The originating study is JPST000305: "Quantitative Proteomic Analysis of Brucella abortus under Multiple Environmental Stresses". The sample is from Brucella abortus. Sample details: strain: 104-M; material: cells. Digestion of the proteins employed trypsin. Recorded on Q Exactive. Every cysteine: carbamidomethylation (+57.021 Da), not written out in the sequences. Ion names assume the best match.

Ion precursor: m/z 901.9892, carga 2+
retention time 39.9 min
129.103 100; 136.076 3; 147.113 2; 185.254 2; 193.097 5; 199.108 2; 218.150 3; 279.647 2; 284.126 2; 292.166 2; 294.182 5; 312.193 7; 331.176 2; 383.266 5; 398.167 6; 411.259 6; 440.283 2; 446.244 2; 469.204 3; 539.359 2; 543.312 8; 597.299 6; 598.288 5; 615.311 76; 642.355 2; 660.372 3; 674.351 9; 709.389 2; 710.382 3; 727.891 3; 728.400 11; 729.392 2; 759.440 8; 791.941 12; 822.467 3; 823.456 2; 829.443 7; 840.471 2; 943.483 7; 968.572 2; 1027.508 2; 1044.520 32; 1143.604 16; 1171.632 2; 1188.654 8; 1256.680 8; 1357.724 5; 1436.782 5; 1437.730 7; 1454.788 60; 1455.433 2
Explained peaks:
  129.10 y1-H2O
  615.31 y6
  1454.79 y14
  1044.52 y10
  1143.60 y11
  791.94 y15++
  728.40 y7
  1188.65 b11
  759.44 b7
  1256.68 y12
  312.19 internal PTL
  943.48 y9
  829.44 y8
  398.17 internal PGNE
  597.30 y6-H2O
  411.26 internal PTLV
  598.29 y6-NH3
  294.18 internal PTL-H2O
  1357.72 y13
  193.10 a2
  1436.78 y14-H2O
  469.20 internal PGNEA
  660.37 b6
  710.38 y7-H2O
  136.08 immonium Y
  218.15 y2
  727.89 y14++
  199.11 internal PT
  292.17 internal YK
  1171.63 b11-NH3
  1027.51 y10-NH3
  147.11 y1
  642.36 b6-H2O
  440.28 internal KPTL
  446.24 b4
  331.18 b3-H2O
Best hit: GYKPTLVTNTLPGNEAK
ID confidence: firm, 99%
Molecular formula: C80H131N21O26
Theoretical neutral mass: 1801.9574 Da
Error: +3.6 ppm
Bond coverage: 12 of 16